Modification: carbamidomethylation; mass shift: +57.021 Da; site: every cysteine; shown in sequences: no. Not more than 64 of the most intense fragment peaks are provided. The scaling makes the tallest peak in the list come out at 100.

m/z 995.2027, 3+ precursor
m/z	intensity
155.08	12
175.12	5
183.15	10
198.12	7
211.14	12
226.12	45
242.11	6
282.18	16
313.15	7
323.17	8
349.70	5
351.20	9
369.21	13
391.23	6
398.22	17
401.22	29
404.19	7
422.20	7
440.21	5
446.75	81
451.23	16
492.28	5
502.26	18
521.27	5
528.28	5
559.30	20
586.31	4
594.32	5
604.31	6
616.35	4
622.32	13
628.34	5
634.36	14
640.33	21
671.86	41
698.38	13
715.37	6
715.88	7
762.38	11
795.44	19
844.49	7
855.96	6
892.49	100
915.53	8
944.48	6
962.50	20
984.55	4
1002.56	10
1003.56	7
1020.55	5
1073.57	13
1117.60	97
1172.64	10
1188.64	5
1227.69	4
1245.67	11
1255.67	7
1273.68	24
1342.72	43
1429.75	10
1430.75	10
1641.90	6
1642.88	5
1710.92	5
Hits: {"LSPGPSTPPGAPTLPLASPGAPQPPPVTPER": 0.99}
Modifications: none | Molecular formula: C135H215N35O41 | Precursor error: +1.6 ppm | Matched intensity: 87% | Cleavages seen: 15 of 30 | Organism: Homo sapiens | Neutral mass: 2982.586 Da
Labelled peaks: {"int PG": 155.08, "y1": 175.12, "int LP-28": 183.15, "int PQ-28": 198.12, "int LP": 211.14, "int PQ": 226.12, "int SPG": 242.11, "int PLA": 282.18, "int ASPG": 313.15, "int PQP": 323.17, "y6^2+": 349.70, "int PLAS": 369.21, "int PPPV": 391.23, "y7^2+": 398.22, "y3": 401.22, "int PGPST": 440.21, "y8^2+": 446.75, "int PGAPQ": 451.23, "int PPPVT": 492.28, "y4": 502.26, "b6-18": 521.27, "y10^2+": 559.30, "y11-17^2+": 586.31, "int PQPPPV": 616.35, "b7-18": 622.32, "b7": 640.33, "y13^2+": 671.86, "y6": 698.38, "y14^2+": 715.37, "y14^2+ 13C": 715.88, "y7": 795.44, "y17^2+": 855.96, "y8": 892.49, "b11-18": 944.48, "b11": 962.50, "y9": 1020.55, "y10": 1117.60, "y24^2+": 1172.64, "y11": 1188.64, "y12": 1245.67, "b14-18": 1255.67, "b14": 1273.68, "y13": 1342.72, "y14": 1429.75, "y14 13C": 1430.75, "b18": 1641.90, "y17": 1710.92}

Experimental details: Species of origin: Homo sapiens. Proteolysis: trypsin. The experiment used HCD for fragmentation.